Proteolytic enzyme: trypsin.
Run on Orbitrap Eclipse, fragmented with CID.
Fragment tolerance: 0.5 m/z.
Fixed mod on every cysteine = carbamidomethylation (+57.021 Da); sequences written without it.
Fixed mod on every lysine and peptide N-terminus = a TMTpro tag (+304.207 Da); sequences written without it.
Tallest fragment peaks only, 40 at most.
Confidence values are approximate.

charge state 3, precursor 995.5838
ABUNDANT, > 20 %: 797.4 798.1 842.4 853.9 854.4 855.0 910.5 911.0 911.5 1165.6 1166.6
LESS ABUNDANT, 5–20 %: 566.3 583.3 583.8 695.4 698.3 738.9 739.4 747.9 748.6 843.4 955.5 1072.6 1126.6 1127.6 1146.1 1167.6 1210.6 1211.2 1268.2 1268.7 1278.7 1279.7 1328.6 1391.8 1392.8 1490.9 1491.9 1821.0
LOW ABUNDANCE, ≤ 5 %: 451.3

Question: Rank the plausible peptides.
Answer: IHSGLGDAAPATVVIIPILFEDK (0.99)

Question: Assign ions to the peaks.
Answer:
451.3 → y1 +K
566.3 → y2 +D
695.4 → y3 +E
842.4 → y4 +F
955.5 → y5 +L
1165.6 → y7 +PI
583.8 → y7 2+
1278.7 → y8 +I
1391.8 → y9 +I
1490.9 → y10 +V
1126.6 → b9
698.3 → b12 2+ +PAT
747.9 → b13 2+ +V
797.4 → b14 2+ +V
854.4 → b15 2+ +I
911.0 → b16 2+ +I
1072.6 → b19 2+ +PIL
1146.1 → b20 2+ +F
1210.6 → b21 2+ +E
738.9 → b13-H2O 2+
843.4 → y4 isotope
1127.6 → b9 isotope
1166.6 → y7 isotope
1279.7 → y8 isotope
1392.8 → y9 isotope